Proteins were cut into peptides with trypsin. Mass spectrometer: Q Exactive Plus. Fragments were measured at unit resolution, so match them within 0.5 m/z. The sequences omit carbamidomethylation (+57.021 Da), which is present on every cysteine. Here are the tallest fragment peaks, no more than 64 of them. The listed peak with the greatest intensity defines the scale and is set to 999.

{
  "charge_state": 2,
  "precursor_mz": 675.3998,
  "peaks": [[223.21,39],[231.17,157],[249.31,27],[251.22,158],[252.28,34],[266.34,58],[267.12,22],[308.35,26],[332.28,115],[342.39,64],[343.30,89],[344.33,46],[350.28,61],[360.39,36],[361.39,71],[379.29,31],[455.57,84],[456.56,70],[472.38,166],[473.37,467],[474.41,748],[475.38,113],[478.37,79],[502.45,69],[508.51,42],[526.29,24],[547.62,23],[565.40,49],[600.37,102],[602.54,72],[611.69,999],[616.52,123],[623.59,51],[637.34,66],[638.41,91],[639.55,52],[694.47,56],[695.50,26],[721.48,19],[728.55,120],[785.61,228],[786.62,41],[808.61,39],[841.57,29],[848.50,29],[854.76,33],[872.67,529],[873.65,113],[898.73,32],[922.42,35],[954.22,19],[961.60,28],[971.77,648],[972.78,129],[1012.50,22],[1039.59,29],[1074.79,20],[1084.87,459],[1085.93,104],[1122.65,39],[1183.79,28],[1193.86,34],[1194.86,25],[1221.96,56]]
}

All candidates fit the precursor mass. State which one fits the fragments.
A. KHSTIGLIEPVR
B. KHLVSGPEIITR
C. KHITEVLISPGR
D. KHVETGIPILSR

B fits best.

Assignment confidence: very strong, 99%
Peak labels: 249.31: b2-NH3, 266.34: b2, 361.39: b3-H2O, 379.29: b3, 478.37: b4, 502.45: y4, 547.62: b5-H2O, 565.40: b5, 611.69: y11++, 728.55: y6, 785.61: y7, 786.62: y7 isotope, 848.50: b8, 854.76: y8-H2O, 872.67: y8, 873.65: y8 isotope, 961.60: b9, 971.77: y9, 972.78: y9 isotope, 1074.79: b10, 1084.87: y10, 1085.93: y10 isotope, 1221.96: y11